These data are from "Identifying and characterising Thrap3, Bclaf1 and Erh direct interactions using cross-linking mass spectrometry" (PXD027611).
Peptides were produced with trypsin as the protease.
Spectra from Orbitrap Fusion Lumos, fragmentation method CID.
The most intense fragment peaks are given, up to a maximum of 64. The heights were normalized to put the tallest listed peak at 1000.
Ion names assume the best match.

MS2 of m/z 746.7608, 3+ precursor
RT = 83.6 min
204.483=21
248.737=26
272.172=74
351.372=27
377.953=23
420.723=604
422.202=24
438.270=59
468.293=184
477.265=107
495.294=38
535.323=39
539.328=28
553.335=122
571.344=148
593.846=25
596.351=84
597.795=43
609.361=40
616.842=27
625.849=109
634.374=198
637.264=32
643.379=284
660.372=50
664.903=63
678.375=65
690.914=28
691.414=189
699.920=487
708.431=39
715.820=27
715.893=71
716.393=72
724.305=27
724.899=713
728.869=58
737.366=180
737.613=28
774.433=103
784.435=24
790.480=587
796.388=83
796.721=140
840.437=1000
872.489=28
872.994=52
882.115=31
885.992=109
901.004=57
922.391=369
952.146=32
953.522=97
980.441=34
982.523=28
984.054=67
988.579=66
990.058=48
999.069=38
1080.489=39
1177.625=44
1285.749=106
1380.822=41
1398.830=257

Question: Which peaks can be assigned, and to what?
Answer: y8 at 840.437, y14²⁺ at 724.899, y8²⁺ at 420.723, b9 at 790.480, b15 at 1398.830, b8 at 691.414, y4 at 468.293, y12²⁺ at 625.849, y9²⁺ at 477.265, b14 at 1285.749, y15²⁺ at 774.433, y9 at 953.522, y6 at 596.351, y2 at 272.172, y14-H2O²⁺ 13C at 716.393, y14-H2O²⁺ at 715.893, b11 at 988.579, b5 at 438.270, y18²⁺ at 901.004, y17²⁺ 13C at 872.994, y20-H2O²⁺ at 990.058, b15-H2O at 1380.822, internal PTPTVL at 609.361, b6 at 495.294, y20²⁺ at 999.069, y5 at 539.328, y17²⁺ at 872.489, y12-H2O²⁺ at 616.842, y12-CH4SO²⁺ at 593.846

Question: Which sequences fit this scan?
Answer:
- VAAPVGPVVPTPTVLPM(ox)GAPVPR [99%]